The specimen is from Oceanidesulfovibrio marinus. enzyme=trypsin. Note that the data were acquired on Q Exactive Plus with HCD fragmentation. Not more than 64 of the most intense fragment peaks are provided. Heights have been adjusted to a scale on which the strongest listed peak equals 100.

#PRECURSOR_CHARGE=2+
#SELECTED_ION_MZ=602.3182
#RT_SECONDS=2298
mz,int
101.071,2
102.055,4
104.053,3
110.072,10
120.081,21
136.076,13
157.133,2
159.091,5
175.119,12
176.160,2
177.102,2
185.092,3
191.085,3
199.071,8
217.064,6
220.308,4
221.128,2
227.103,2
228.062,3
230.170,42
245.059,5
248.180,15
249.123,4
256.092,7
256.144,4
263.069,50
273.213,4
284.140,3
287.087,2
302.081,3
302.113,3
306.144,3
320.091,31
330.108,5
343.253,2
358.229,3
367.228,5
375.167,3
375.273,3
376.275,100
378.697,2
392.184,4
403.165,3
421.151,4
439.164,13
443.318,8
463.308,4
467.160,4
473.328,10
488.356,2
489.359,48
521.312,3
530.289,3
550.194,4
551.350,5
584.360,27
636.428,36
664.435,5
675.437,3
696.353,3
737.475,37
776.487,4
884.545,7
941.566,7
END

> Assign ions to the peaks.
  376.28 y1
  263.07 b2
  489.36 y2
  230.17 tag ion
  737.48 y4
  636.43 y3
  320.09 b3
  120.08 immonium F
  439.16 a4
  199.07 b2-CH4SO
  941.57 y6
  884.55 y5
  256.09 b3-CH4SO
  245.06 b2-H2O
  249.12 int. FT
  467.16 b4
  550.19 b5-H2O
  104.05 immonium M
  302.08 b3-H2O
  306.14 int. GFT
  221.13 int. FT-CO

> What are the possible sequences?
M(ox)DGFTFIK(tmt)
P(correct): 99%

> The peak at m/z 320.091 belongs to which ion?
The peak at m/z 320.091 is assigned to b3, which represents the first 3 residues (MDG), charge 1+.